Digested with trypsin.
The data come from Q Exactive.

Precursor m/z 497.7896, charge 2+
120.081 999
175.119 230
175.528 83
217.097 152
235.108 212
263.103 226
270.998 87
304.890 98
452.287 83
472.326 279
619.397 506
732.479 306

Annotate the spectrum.
y1 +R at 175.119; y4 +ALI at 472.326; y5 +F at 619.397; y6 +I at 732.479; b2 +FD at 263.103; a2 at 235.108; F immonium at 120.081

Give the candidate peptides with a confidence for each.
FDIFALIR (firm)

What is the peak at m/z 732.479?
That's y6 at m/z 732.479, in other words the last 6 residues (IFALIR), charge 1+.

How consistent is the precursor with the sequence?
The calculated m/z comes out at 497.7897, for an error of -0.1 ppm.

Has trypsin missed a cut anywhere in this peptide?
Count: 0.

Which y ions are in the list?
y1, y4, y5 and y6.